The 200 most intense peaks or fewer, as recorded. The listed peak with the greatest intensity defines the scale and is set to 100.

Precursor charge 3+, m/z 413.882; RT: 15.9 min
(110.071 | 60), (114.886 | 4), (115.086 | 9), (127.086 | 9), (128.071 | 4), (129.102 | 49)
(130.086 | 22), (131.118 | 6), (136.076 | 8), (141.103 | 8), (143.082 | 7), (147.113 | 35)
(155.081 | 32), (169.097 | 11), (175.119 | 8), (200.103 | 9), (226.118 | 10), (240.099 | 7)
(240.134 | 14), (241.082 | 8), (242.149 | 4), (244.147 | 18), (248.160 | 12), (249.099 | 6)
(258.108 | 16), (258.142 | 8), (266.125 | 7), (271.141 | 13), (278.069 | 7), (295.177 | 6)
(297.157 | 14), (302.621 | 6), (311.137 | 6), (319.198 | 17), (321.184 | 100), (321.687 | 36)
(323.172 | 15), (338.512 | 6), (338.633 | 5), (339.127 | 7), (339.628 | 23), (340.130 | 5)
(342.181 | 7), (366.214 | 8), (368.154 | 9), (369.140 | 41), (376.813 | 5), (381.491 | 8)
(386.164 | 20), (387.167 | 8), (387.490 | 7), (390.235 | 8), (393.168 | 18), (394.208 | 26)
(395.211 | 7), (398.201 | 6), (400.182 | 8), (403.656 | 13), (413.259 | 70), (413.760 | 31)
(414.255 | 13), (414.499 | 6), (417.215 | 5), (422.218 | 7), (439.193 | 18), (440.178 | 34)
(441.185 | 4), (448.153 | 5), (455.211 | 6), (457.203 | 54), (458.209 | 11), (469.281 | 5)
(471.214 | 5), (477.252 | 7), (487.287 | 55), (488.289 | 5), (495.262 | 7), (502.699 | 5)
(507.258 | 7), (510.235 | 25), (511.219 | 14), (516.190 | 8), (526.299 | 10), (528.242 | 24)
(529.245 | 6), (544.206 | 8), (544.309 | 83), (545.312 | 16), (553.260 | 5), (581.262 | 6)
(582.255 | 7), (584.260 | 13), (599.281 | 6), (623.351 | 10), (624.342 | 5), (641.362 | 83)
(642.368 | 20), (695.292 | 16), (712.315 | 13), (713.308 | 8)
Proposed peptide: QEQAAAPGPAATK
Assignment confidence: 99%
PTMs: none; Molecular formula: C52H86N16O19; Calculated monoisotopic mass: 1238.6255 Da; Intensity explained: 68%; Cleavages seen: 11 of 12; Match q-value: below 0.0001; Taxon: Mus musculus
Fragment ions:
y1: 147.113
y2: 248.160
y3: 319.198
y4: 390.235
y5: 487.287
y5++: 244.147
y6: 544.309
y7: 641.362
y7++: 321.184
b2: 258.108
b3: 386.164
b4: 457.203
b5: 528.242
b6: 599.281
y1-H2O: 129.102
y1-NH3: 130.086
y5-H2O: 469.281
y6-H2O: 526.299
y7-H2O: 623.351
b2-H2O: 240.099
b2-NH3: 241.082
b3-H2O: 368.154
b3-NH3: 369.140
b4-H2O: 439.193
b4-NH3: 440.178
b5-H2O: 510.235
b5-NH3: 511.219
b6-H2O: 581.262
b6-NH3: 582.255
int. AA-CO: 115.086
int. PG-CO: 127.086
int. AP-CO: 141.103
int. AA: 143.082
int. PG: 155.081
int. AP: 169.097
int. QA: 200.103
int. APG: 226.118
int. AAP: 240.134
int. QAA: 271.141
int. AAPG: 297.157
int. APGP: 323.172
int. PGPAA: 394.208
int. EQAA: 400.182
y7++ isotope: 321.687
b3 isotope: 387.167
int. PGPAA isotope: 395.211
b4-NH3 isotope: 441.185
b4 isotope: 458.209
y5 isotope: 488.289
b5 isotope: 529.245
y6 isotope: 545.312
y7 isotope: 642.368

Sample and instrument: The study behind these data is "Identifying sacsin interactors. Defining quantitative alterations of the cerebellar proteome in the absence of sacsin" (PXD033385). The study's record names Homo sapiens and Mus musculus. Sample details: strain: C57BL/6; material: cerebellum; genotype: Sacs knockout; extract: whole tissue lysate (8 M urea); method: Orbitrap Exploris 480. The proteins had been digested by trypsin. The technique used to fragment the peptides was HCD.